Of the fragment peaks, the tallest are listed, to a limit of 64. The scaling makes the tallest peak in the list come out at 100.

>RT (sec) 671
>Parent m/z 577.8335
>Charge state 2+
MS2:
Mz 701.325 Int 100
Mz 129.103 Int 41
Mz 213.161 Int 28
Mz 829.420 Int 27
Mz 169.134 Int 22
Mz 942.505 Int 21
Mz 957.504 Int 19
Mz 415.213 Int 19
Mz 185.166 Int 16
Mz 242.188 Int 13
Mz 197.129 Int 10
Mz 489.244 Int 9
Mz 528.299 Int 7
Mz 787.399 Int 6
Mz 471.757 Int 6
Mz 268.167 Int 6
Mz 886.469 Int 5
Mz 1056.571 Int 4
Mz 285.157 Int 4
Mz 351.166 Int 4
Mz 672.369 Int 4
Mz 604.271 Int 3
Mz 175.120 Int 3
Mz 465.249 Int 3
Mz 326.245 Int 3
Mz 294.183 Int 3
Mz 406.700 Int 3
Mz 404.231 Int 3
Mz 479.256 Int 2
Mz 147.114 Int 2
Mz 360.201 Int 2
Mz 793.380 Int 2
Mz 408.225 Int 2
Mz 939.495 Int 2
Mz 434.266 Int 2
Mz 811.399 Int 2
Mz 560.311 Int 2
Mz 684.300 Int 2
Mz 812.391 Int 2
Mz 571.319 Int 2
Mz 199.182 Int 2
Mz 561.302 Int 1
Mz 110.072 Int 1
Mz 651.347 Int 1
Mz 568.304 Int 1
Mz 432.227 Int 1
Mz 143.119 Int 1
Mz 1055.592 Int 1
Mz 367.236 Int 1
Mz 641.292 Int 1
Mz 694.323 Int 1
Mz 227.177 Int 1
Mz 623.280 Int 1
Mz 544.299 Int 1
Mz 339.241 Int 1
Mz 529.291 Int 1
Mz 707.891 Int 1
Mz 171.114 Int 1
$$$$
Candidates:
1. VLIKPDENAR, very high
PTMs: none; Chemical formula: C50H87N15O16; Monoisotopic mass: 1153.6455 Da; Error: +6.0 ppm; Explained intensity: 62%; Neutral mass: 1153.652 Da; Order taken from the database: N8-A9
What each peak is: y6 at 701.325 | b2 at 213.161 | y7 at 829.420 | y8 at 942.505 | y7^2 at 415.213 | a2 at 185.166 | int. IK at 242.188 | y4 at 489.244 | y9^2 at 528.299 | y8^2 at 471.757 | y6^2 at 351.166 | y5 at 604.271 | y1 at 175.120 | b3 at 326.245 | y7-NH3^2 at 406.700 | y3 at 360.201 | y6-NH3 at 684.300 | y7-NH3 at 812.391 | int. LI-CO at 199.182 | y9 at 1055.592 | int. LI at 227.177 | int. IKP at 339.241

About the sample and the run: Species listed for the study: Nitratidesulfovibrio vulgaris str. Hildenborough and Methanococcus maripaludis S2. The sample: material: whole cells; medium: CCMA medium, anaerobic, 37 °C; time: stationary phase. Proteins were proteolysed with trypsin. Spectra were acquired by HCD fragmentation; the instrument was Orbitrap Exploris 480.